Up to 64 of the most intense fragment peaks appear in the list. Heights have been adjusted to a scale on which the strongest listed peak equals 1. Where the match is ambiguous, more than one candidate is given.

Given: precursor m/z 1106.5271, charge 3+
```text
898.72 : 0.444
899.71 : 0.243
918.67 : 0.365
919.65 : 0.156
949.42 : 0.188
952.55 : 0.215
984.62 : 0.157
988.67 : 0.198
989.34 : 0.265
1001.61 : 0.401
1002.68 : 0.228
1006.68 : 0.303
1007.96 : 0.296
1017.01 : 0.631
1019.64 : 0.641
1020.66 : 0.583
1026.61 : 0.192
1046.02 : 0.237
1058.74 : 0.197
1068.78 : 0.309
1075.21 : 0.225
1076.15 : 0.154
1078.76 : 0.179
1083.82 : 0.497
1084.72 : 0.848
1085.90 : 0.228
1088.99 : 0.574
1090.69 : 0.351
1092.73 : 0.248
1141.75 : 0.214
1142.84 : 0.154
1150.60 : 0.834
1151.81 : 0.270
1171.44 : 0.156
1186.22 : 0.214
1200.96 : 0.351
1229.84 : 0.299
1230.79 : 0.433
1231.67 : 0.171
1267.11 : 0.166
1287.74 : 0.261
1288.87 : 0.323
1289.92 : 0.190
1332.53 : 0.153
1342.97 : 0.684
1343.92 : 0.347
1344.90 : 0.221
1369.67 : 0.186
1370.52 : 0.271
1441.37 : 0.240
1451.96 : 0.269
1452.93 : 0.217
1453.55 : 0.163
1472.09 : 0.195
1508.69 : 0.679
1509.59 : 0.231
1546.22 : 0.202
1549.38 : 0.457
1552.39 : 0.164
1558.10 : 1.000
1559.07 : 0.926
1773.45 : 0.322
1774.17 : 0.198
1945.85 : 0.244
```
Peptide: SGAFGGYDYTPLLSTLEGNSGFGQGDYFLVGK
How sure: 90%
Also possible: none
Modified residues: none; Elemental formula: C152H217N35O49; Source protein: Alpha-1,4 glucan phosphorylase (PHS1, D8SZZ5); Residues: 768-799; Organism: Selaginella moellendorffii
Interpreted peaks:
y(8)+	898.72
y(9)+	1026.61
y(10)+	1083.82
y(11)+	1230.79
y(12)+	1287.74
y(19)++	988.67
y(23)++	1200.96
b(9)+	918.67
b(10)+	1019.64
b(12)+	1229.84
b(13)+	1342.97
b(28)++	1451.96
b(30)++	1558.10
b(10)-H2O+	1001.61
y(8)+ isotope	899.71
b(9)+ isotope	919.65
b(10)-H2O+ isotope	1002.68
y(11)+ isotope	1231.67
b(13)+ isotope	1343.92

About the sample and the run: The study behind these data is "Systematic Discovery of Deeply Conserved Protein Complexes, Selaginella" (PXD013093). The sample under study is from Selaginella moellendorffii. Experimental condition: run type: fraction series; material: green tissue; extract: native protein extract, size exclusion chromatography; fraction: SEC fraction 12. Enzymatic digestion was performed using trypsin. The instrument was Orbitrap Fusion Lumos. Fragment tolerance: 0.5 m/z.